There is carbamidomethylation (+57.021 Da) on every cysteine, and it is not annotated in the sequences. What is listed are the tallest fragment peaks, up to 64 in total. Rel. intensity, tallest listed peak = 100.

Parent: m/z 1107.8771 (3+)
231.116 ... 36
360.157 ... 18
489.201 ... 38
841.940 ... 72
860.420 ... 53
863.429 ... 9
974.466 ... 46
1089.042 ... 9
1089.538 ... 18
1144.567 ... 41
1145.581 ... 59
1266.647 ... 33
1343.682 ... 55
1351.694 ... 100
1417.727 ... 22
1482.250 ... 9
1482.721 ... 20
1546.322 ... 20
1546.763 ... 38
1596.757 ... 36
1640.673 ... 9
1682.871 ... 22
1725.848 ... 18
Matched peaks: y8+ 860.420; y9+ +N 974.466; y11+ +GI 1144.567; y13+ +AQ 1343.682; y17+ 1725.848; y17++ 863.429; y21++ 1089.042; y22++ +I 1145.581; y24++ +EL 1266.647; y26++ +GL 1351.694; b2+ +MV 231.116; b3+ +E 360.157; b4+ +E 489.201; b13+ 1482.721; b14+ +N 1596.757; b20++ 1089.538
Peptide call: MVEEMGLELITHVNPEGVAQGINPFTHGSSK
How sure: 0.90
Could also be: none
PTMs: none | Molecular formula: C144H229N39O47S2 | Monoisotopic mass: 3320.6169 Da | Matched intensity: 75% | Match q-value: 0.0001 | Measured neutral mass: 3320.609 Da

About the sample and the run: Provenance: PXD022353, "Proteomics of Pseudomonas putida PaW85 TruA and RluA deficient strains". Sample species: Pseudomonas putida KT2440. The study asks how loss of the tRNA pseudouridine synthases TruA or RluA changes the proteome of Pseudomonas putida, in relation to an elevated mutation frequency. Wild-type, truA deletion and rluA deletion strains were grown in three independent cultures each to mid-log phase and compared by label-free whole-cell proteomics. Conditions of this sample: strain: PaW85 (KT2440 isogenic); material: whole cells; genotype: truA deletion; medium: M9 glucose + casamino acids; time: mid-log phase. The proteins had been digested by trypsin. Instrument of acquisition: LTQ Orbitrap XL.